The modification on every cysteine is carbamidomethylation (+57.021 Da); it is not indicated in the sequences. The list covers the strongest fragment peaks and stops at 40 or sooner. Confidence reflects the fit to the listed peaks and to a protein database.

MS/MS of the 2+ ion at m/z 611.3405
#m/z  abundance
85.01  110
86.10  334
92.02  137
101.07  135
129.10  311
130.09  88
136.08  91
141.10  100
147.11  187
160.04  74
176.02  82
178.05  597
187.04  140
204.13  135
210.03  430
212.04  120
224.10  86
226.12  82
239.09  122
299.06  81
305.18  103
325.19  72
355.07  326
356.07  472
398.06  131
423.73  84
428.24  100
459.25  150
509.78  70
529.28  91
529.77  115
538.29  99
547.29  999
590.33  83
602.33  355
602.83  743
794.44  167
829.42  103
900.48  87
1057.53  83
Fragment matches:
mz,ion
147.11,y1 +K
204.13,y2 +G
305.18,y3 +T
794.44,y8
428.24,b3 +RRD
423.73,b7²⁺
459.25,b8²⁺ +A
509.78,b9²⁺ +T
538.29,b10²⁺ +G
129.10,y1-H2O
130.09,y1-NH3
829.42,b7-NH3
900.48,b8-NH3
529.28,b10-H2O²⁺
529.77,b10-NH3²⁺
602.33,parent-H2O²⁺
602.83,parent-NH3²⁺
86.10,imm(L/I)
136.08,imm(Y)
Putative peptide: RRDYIAAATGK
Certainty: 0.99
Elemental formula: C52H88N18O16
Cleavages seen: 5 of 10
Protein: Protein smoothened (smo, P91682)
Position in protein: 723-733
Species: Drosophila melanogaster
Precursor neutral mass: 1220.666 Da
Order taken from the database: R1-D3, Y4-A7

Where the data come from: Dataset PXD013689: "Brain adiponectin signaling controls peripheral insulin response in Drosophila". In terms of species, the sample is from Drosophila melanogaster. Sample conditions: material: whole larvae lysate; extract: anti-Myc immunoprecipitation. Enzyme: trypsin. MS/MS acquired on Q Exactive.